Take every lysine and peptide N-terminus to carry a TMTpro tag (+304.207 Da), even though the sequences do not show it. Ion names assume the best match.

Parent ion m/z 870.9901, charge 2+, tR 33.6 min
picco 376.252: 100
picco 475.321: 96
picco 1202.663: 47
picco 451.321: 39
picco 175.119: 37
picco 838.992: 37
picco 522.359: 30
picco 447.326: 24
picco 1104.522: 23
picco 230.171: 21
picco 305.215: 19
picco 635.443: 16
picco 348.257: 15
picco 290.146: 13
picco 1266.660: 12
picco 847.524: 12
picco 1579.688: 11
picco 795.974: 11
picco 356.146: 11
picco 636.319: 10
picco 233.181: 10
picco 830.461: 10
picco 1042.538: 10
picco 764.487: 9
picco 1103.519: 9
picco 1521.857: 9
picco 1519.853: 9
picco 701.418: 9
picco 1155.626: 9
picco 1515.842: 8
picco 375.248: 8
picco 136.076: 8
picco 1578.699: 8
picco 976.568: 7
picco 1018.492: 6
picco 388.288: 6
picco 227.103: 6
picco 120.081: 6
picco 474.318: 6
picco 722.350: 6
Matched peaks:
* 451.321 = y_1
* 522.359 = y_2
* 635.443 = y_3
* 764.487 = y_4
* 1266.660 = y_8
* 376.252 = b_1
* 475.321 = b_2
* 701.418 = b_4
* 830.461 = b_5
* 847.524 = y_5-CH4SO
* 976.568 = y_6-CH4SO
* 1202.663 = y_8-CH4SO
* 1042.538 = b_7-CH4SO
* 1155.626 = b_8-CH4SO
* 348.257 = a_1
* 447.326 = a_2
* 838.992 = parent-CH4SO 2+
* 227.103 = internal PE
* 356.146 = internal PEE
* 305.215 = intact tag
Top candidate: AVPEEM(ox)ELAK 0.99
Theoretical neutral mass: 1739.9625 Da; Bonds covered: 8 of 9; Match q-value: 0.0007; Protein's organism: Mus musculus; Precursor neutral mass: 1739.966 Da

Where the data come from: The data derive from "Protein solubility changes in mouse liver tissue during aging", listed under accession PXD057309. Taxon: Mus musculus. Proteins were digested with trypsin. Spectra were acquired by HCD fragmentation; the instrument was Orbitrap Exploris 480.